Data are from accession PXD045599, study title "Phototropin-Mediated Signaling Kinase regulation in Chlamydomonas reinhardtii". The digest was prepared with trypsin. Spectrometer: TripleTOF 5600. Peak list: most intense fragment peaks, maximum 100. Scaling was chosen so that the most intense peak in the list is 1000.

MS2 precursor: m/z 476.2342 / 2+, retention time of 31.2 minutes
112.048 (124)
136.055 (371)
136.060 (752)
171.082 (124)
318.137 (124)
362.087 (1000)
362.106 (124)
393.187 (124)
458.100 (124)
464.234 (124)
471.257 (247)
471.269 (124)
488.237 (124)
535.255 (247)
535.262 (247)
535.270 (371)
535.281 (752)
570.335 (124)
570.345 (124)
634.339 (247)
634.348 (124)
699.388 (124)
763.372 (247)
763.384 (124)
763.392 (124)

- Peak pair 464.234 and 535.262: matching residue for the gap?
  Spacing 71.028 -> alanine (A), residue mass 71.037.

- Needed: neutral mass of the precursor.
  950.454 Da, calculated as (m/z − 1.00728) × 2.

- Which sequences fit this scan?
  1. TSEVAAAM(ox)R (99%)

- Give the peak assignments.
  393.187 is y3, 464.234 is y4, 471.269 is y5-CH4SO, 488.237 is b5, 535.262 is y5, 570.335 is y6-CH4SO, 634.339 is y6, 763.372 is y7

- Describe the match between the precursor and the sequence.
  The error is +5.0 ppm, given a calculated m/z of 476.2318.

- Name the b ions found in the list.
  b5.

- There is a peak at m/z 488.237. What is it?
  The peak at m/z 488.237 belongs to b5, i.e. the first 5 residues (TSEVA), charge 1+.

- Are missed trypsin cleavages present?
  No.